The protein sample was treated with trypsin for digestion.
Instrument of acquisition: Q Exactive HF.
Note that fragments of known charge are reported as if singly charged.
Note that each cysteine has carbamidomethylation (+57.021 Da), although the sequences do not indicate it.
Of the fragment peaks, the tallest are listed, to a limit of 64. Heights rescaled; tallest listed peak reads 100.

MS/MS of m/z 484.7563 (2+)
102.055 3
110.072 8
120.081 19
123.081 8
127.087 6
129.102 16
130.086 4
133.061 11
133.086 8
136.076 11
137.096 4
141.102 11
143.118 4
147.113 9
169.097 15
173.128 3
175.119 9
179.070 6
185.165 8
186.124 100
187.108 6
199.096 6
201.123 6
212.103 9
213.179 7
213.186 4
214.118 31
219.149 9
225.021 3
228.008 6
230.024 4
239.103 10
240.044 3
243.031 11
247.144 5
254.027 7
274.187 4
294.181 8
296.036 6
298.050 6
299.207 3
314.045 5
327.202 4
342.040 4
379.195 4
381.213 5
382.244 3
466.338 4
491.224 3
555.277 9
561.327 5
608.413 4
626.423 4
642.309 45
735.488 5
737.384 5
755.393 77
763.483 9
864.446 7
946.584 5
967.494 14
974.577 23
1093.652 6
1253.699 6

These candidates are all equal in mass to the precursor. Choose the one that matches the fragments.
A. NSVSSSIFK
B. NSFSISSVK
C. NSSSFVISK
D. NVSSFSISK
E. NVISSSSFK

Choose E, NVISSSSFK. In terms of matched b and y ions, the counts are 2 for A, 1 for B, 1 for C, 3 for D and 8 for E.

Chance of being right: 0.99
Annotated peaks: 147.113 y1 +K, 294.181 y2 +F, 381.213 y3 +S, 555.277 y5 +SS, 642.309 y6 +S, 755.393 y7 +I, 214.118 b2 +NV, 327.202 b3 +I, 129.102 y1-H2O, 130.086 y1-NH3, 737.384 y7-H2O, 186.124 a2, 299.207 a3, 173.128 IS-CO internal, 201.123 IS internal, 120.081 imm F